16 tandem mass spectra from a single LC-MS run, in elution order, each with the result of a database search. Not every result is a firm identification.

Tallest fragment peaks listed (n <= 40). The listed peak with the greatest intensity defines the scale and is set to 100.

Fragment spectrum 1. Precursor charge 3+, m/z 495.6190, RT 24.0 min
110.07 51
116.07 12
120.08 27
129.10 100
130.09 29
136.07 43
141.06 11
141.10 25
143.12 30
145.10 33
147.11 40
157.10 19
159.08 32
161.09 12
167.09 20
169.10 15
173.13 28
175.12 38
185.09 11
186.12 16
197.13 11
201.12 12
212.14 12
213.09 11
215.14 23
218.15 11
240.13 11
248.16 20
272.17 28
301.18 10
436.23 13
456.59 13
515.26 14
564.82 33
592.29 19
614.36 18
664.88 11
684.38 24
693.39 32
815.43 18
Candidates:
1) VGTVGRPLIGTE(cam)TK	medium
Peak assignments: 129.10 (a2+); 147.11 (y1+); 564.82 (y10++); 693.39 (y13++); 130.09 (y1-NH3+); 684.38 (y13-H2O++); 248.16 (y2+); 592.29 (y5+); 157.10 (b2+); 614.36 (y11++); 116.07 (y2-NH3++); 240.13 (b3-H2O+); 664.88 (y12++)

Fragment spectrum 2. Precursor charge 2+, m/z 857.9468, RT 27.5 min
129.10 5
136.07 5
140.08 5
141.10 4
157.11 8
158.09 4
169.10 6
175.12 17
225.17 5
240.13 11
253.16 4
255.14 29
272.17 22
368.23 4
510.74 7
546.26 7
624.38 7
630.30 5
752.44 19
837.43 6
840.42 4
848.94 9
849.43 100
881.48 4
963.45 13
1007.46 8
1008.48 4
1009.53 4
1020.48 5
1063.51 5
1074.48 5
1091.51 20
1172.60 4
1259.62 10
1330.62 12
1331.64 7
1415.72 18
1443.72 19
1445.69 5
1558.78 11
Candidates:
1) RIE(cam)SYQEGAPAAIPR	medium
Peak assignments: 849.43 (p-NH3++); 255.14 (y2-NH3+); 272.17 (y2+); 1091.51 (b9+); 752.44 (y8+); 1443.72 (b13+); 1415.72 (a13+); 175.12 (y1+); 963.45 (b7+); 1330.62 (b12+); 1558.78 (y14+); 240.13 (int APA); 848.94 (p-H2O++); 157.11 (y1-H2O+); 624.38 (y6+); 546.26 (b9++); 510.74 (b8++); 169.10 (int AP); 1074.48 (b9-NH3+); 630.30 (b11++); 1063.51 (a9+); 136.07 (immonium Y); 1445.69 (y13+); 1020.48 (b8+); 1172.60 (y11+); 1009.53 (y10+); 141.10 (int AP-CO); 253.16 (b2-NH3+); 368.23 (y3-NH3+); 881.48 (y9+); 158.09 (y1-NH3+)

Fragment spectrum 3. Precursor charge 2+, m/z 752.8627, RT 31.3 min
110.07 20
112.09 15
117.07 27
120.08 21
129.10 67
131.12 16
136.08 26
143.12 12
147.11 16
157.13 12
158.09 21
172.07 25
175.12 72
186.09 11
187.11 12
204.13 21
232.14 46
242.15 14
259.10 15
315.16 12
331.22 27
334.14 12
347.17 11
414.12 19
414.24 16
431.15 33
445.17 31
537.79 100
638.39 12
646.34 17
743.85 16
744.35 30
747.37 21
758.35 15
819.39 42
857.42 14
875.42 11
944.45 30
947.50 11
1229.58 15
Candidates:
1) (cam)-SNGDISVEWERR	very low
Peak assignments: 537.79 (y8++); 175.12 (y1+); 431.15 (b4+); 445.17 (int EWE); 944.45 (y7-NH3+); 744.35 (p-NH3++); 331.22 (y2+); 117.07 (a1+); 172.07 (int NG); 158.09 (y1-NH3+); 414.12 (b4-NH3+); 646.34 (y4+); 743.85 (p-H2O++); 758.35 (y5-NH3+); 1229.58 (y10-NH3+); 259.10 (b2+); 112.09 (immonium R-NH3); 857.42 (y6-NH3+); 187.11 (int SV)

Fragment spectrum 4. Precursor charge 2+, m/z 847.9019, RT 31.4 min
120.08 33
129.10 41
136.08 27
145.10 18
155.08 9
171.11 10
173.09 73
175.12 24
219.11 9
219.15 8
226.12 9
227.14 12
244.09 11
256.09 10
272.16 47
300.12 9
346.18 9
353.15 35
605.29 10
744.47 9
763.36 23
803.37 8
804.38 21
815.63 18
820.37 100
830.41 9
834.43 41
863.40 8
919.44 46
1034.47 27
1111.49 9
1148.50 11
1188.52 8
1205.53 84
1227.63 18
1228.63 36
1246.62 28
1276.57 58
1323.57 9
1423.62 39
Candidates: unidentified

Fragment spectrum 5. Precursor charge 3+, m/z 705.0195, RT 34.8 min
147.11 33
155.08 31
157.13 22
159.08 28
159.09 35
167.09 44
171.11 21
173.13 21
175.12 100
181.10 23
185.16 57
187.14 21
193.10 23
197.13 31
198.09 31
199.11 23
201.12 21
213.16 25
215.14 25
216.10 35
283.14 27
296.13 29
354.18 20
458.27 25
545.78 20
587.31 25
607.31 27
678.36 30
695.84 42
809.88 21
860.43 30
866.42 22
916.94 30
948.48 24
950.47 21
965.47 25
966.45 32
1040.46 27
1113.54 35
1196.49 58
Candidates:
1) APGQPNKIDTTESWEVSPR via the M+1 peak	medium
Peak assignments: 175.12 (y1+); 159.09 (immonium W); 860.43 (y7+); 587.31 (y5+); 458.27 (y4+); 354.18 (b4+)

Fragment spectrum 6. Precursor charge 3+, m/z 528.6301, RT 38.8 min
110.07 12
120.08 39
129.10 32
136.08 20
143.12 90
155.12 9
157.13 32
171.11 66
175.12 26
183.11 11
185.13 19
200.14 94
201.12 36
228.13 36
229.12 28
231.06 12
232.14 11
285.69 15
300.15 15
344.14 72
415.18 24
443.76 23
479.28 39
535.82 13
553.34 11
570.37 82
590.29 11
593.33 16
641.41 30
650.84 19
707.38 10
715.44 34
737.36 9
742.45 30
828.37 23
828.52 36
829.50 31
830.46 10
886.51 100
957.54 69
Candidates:
1) VALDDLAGSTAPLK(cam)R	medium
Peak assignments: 886.51 (y8+); 143.12 (a2+); 570.37 (y4+); 344.14 (int LDD); 957.54 (y9+); 171.11 (b2+); 479.28 (y9++); 201.12 (int LD-CO); 157.13 (int AL-CO); 742.45 (y6+); 641.41 (y5+); 229.12 (int LD); 175.12 (y1+); 415.18 (int ALDD); 443.76 (y8++); 650.84 (y12++); 185.13 (int AL); 593.33 (y11++); 300.15 (int ALD); 285.69 (y4++); 535.82 (y10++); 231.06 (int DD); 553.34 (y4-NH3+); 707.38 (y13++)

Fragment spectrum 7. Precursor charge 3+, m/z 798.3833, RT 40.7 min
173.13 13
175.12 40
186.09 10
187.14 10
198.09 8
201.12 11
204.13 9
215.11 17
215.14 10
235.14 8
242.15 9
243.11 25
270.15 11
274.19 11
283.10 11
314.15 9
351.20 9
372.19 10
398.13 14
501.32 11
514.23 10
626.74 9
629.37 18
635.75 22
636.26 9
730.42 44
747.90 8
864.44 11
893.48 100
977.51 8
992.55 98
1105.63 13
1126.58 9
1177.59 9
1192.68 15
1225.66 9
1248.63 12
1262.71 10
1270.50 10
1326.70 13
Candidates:
1) EGNDQKDGN(deam)GGQSIVYTQNLVR	medium
Peak assignments: 893.48 (y7+); 992.55 (y8+); 730.42 (y6+); 175.12 (y1+); 243.11 (int QN); 635.75 (b13-H2O++); 629.37 (y5+); 215.11 (int QN-CO); 1192.68 (y10+); 398.13 (b4-H2O+); 1105.63 (y9+); 173.13 (int SI-CO); 283.10 (b3-H2O+); 201.12 (int SI); 274.19 (y2+); 501.32 (y4+); 372.19 (int DQK); 186.09 (int GQ); 1270.50 (b13-H2O+)

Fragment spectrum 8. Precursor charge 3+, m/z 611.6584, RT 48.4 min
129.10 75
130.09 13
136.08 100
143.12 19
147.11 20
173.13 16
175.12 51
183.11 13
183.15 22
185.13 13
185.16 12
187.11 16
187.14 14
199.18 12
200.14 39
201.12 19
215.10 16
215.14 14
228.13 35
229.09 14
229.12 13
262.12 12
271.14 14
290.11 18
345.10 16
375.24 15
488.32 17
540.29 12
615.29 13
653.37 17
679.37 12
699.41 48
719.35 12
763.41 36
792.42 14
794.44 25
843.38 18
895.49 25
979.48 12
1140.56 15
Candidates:
1) NNLKEDELIGAM(ox)IISR via the M+1 peak	fairly high
Peak assignments: 175.12 (y1+); 699.41 (y7-CH4SO+); 763.41 (y7+); 843.38 (b7+); 488.32 (y4+); 375.24 (y3+); 229.09 (b2+)

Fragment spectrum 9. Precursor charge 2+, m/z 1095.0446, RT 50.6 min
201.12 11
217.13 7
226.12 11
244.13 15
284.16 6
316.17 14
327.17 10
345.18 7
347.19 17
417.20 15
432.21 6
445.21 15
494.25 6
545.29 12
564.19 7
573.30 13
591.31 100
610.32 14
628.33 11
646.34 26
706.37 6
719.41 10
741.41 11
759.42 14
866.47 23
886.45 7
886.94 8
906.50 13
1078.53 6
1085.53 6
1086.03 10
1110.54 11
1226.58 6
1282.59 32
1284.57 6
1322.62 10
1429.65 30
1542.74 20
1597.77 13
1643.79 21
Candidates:
1) LSTDKTLFGDEDFKPFAEK via the M+1 peak	high
Peak assignments: 591.31 (y5+); 1282.59 (y11+); 1429.65 (y12+); 646.34 (b6+); 866.47 (y7+); 1643.79 (y14+); 1542.74 (y13+); 347.19 (y3+); 417.20 (b4+); 244.13 (int DK); 445.21 (int PFAE); 759.42 (b7+); 316.17 (int PFA); 573.30 (y5-H2O+); 906.50 (b8+); 1597.77 (b14+); 545.29 (b5+); 628.33 (b6-H2O+); 201.12 (b2+); 1110.54 (y9+); 741.41 (b7-H2O+); 327.17 (int TDK-H2O); 1322.62 (b12+); 719.41 (y6+); 1086.03 (p-NH3++); 886.94 (y15++ 13C); 345.18 (int TDK); 886.45 (y15++); 1078.53 (b10+); 432.21 (int STDK); 284.16 (b3-H2O+); 1085.53 (p-H2O++)

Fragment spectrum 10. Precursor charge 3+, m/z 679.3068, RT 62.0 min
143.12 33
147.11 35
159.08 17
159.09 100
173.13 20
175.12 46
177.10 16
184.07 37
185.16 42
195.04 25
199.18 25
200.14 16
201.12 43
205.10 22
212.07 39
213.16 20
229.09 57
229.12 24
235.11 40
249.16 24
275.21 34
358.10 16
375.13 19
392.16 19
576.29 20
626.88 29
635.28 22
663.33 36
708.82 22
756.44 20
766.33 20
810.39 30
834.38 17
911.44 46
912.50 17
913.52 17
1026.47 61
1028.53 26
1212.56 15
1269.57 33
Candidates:
1) NNYLDFGWDTFSED(cam)KK	very low
2) NNYLDFGWDTFSE(cam)DKK	very low
Peak assignments, assuming the first: 159.09 (immonium W); 1026.47 (y8+); 229.09 (b2+); 911.44 (y7+); 201.12 (int LD-CO); 235.11 (int FS); 212.07 (b2-NH3+); 663.33 (y5+); 147.11 (y1+); 275.21 (y2+); 1269.57 (y10+); 810.39 (y6+); 229.12 (int LD); 205.10 (int FG); 635.28 (y10++); 708.82 (y11++); 766.33 (y12++); 576.29 (y4+); 375.13 (b3-NH3+); 392.16 (b3+); 177.10 (int FG-CO); 1212.56 (y9+)

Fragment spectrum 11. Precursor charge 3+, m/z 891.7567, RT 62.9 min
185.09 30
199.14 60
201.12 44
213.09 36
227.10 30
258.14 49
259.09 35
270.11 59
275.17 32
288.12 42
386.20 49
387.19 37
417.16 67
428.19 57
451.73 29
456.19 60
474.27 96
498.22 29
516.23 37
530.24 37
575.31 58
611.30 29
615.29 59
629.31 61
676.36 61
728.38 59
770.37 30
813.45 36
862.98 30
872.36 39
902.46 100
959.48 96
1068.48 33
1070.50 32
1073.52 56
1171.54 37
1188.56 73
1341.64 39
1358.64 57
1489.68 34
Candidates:
1) VVSAEEIPDGWMGLDNGPETTAQQK via the M+1 peak	high
Peak assignments: 902.46 (y8+); 474.27 (y4+); 959.48 (y9+); 1188.56 (y11+); 417.16 (int SAEE); 676.36 (y6+); 456.19 (int PDGW); 199.14 (b2+); 270.11 (int PDG); 615.29 (b6+); 728.38 (b7+); 575.31 (y5+); 1358.64 (y13+); 1073.52 (y10+); 386.20 (y3-NH3+); 258.14 (y2-NH3+); 288.12 (int SAE); 1341.64 (y13-NH3+); 1171.54 (y11-NH3+); 387.19 (int VSAE); 213.09 (int PD); 259.09 (int EE); 1489.68 (y14+); 275.17 (y2+); 185.09 (int PD-CO); 227.10 (int PE); 451.73 (y8++)

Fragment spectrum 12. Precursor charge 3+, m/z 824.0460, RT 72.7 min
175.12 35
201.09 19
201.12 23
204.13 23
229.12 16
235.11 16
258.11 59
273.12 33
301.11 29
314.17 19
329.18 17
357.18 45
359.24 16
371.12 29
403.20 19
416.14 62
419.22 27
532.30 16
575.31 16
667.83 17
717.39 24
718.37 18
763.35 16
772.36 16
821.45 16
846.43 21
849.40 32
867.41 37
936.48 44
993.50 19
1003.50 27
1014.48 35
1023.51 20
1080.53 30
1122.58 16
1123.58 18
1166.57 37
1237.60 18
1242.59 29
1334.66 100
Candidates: no peptide assigned

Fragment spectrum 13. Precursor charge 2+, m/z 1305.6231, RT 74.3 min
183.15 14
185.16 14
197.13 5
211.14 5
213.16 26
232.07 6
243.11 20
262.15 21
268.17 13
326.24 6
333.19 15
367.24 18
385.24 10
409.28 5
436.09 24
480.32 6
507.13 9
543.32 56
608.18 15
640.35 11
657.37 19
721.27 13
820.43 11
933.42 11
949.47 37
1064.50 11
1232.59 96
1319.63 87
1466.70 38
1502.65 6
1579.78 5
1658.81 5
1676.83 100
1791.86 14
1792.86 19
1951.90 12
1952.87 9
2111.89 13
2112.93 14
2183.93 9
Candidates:
1) LVLTAC(cam)C(cam)DPLFSPADEYNPLASR via the M+1 peak	high
Peak assignments: 1676.83 (y15+); 1232.59 (y11+); 1319.63 (y12+); 543.32 (y5+); 1466.70 (y13+); 949.47 (y8+); 213.16 (b2+); 436.09 (int C(cam)C(cam)D); 262.15 (y2+); 1792.86 (y16+ 13C); 657.37 (y6+); 333.19 (y3+); 1791.86 (y16+); 183.15 (int PL-CO); 185.16 (a2+); 1951.90 (y17+); 640.35 (b6-H2O+); 933.42 (b8+); 820.43 (y7+); 1064.50 (y9+); 385.24 (int VLTA); 1952.87 (b17+); 507.13 (int AC(cam)C(cam)D); 480.32 (b5-H2O+); 326.24 (b3+); 232.07 (int AC(cam)); 211.14 (int PL); 1579.78 (y14+); 409.28 (b4-H2O+); 1658.81 (y15-H2O+)

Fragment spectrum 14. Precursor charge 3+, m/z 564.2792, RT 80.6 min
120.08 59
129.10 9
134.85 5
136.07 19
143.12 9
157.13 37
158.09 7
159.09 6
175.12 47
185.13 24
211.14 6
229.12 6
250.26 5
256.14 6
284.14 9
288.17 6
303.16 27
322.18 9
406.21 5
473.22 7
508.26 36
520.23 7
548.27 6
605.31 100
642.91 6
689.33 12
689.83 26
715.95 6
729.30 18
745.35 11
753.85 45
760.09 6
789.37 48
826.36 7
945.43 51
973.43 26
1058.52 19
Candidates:
1) LAETYEPFLPWFR, carrying a sodium ion in place of a proton (+21.982 Da) at an undetermined site	fairly high
Peak assignments: 605.31 (y4+); 120.08 (immonium F); 945.43 (a8+); 789.37 (y12++); 175.12 (y1+); 753.85 (y11++); 157.13 (a2+); 508.26 (y3+); 303.16 (y4++); 973.43 (b8+); 185.13 (b2+); 136.07 (immonium Y); 729.30 (b6+); 689.33 (y10++); 745.35 (y11-NH3++); 322.18 (y2+); 284.14 (int PW); 826.36 (b7+); 158.09 (y1-NH3+); 211.14 (int LP); 548.27 (y8-H2O++); 256.14 (int PW-CO); 159.09 (immonium W)

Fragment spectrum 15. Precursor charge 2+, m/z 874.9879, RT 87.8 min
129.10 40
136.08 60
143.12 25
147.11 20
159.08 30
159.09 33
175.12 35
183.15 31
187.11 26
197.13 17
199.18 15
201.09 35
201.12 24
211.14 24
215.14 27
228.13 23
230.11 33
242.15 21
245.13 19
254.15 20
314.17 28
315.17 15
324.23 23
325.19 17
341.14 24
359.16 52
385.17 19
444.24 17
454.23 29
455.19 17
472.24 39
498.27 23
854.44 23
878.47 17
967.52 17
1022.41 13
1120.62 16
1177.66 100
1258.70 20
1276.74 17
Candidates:
1) SAAELVPIIVQEFGFK via the M+1 peak	high
Peak assignments: 1177.66 (y10+); 359.16 (b4+); 129.10 (y1-H2O+); 472.24 (b5+); 230.11 (b3+); 159.08 (b2+); 454.23 (b5-H2O+); 314.17 (int AEL); 341.14 (b4-H2O+); 498.27 (y4+); 324.23 (int PII); 854.44 (y7+); 147.11 (y1+); 1258.70 (y11-H2O+); 444.24 (a5+); 1276.74 (y11+); 967.52 (y8+)

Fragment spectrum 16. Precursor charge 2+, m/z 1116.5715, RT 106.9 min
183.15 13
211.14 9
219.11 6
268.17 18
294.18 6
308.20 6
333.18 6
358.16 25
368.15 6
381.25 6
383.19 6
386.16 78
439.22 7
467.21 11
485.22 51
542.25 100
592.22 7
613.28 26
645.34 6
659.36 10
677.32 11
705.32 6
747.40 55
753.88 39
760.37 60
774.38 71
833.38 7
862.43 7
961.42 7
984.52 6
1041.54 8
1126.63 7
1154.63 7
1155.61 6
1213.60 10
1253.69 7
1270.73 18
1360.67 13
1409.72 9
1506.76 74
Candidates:
1) (fo)-EDLVGAIPPVGFFDPLGFADK	fairly high
Peak assignments: 542.25 (b5+); 386.16 (b3+); 1506.76 (y14+); 747.40 (y7+); 485.22 (b4+); 753.88 (y14++); 613.28 (b6+); 358.16 (a3+); 268.17 (int PLG); 183.15 (int IP-CO); 467.21 (b4-H2O+); 1213.60 (y11+); 211.14 (int IP); 1409.72 (y13+); 862.43 (y8+); 383.19 (int DPLG); 308.20 (int IPP); 333.18 (y3+); 368.15 (b3-H2O+); 645.34 (int PPVGFF); 294.18 (int PPV); 219.11 (int FA)

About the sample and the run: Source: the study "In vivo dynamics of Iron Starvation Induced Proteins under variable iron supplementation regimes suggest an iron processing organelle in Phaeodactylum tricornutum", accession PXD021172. The sample under study is from Phaeodactylum tricornutum. Sample conditions: material: cells. Digestion was done with trypsin. The instrument in this experiment was Q Exactive Plus.